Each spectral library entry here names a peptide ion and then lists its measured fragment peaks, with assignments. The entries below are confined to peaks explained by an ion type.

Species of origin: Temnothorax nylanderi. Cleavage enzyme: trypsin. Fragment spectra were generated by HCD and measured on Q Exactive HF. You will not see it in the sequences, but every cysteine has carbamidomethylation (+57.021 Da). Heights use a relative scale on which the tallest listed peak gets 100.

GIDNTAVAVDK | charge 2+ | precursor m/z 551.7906
129.102	15	y1-H2O+
130.086	3	y1-NH3+
143.118	100	a2+
147.113	9	y1+
171.113	14	b2+
242.150	3	internal AVA
262.141	9	y2+
286.139	2	b3+
361.211	5	y3+
402.162	2	internal DNTA
432.245	11	y4+
501.233	4	b5+
531.313	5	y5+
554.258	3	b6-H2O+
572.271	3	b6+
602.353	7	y6+
703.397	4	y7+
914.459	2	y9-H2O+
915.450	6	y9-NH3+
932.475	24	y9+
Estimated probability: 0.99

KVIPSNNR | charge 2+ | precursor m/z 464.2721
101.108	5	a1+
175.120	8	y1+
210.161	7	b2-H2O+
228.170	4	b2+
294.153	10	y5++
313.260	7	a3+
323.245	7	b3-H2O+
341.254	7	b3+
490.238	5	y4+
570.268	10	y5-NH3+
587.290	100	y5+
700.372	39	y6+
799.438	23	y7+
Estimated probability: 0.99